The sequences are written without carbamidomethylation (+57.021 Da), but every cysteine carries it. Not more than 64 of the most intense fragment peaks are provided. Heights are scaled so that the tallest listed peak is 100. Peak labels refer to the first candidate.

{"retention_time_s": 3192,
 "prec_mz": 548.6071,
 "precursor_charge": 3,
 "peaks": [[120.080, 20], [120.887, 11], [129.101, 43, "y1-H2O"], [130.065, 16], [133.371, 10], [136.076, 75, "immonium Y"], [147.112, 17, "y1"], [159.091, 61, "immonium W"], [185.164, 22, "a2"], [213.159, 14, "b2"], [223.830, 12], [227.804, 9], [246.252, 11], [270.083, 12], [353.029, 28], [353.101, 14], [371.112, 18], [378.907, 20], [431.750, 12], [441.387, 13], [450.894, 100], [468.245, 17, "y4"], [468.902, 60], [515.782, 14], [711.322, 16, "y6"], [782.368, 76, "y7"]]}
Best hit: VLNSYWVAQDGTYK
How sure: high
Calculated monoisotopic mass: 1642.7991 Da | Precursor error: +0.2 ppm | Backbone bonds with an ion: 5 of 13

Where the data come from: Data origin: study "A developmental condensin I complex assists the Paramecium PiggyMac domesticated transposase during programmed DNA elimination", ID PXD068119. Organism of origin: Paramecium tetraurelia. Proteins were subjected to digestion with trypsin. Acquisition instrument: timsTOF Pro 2.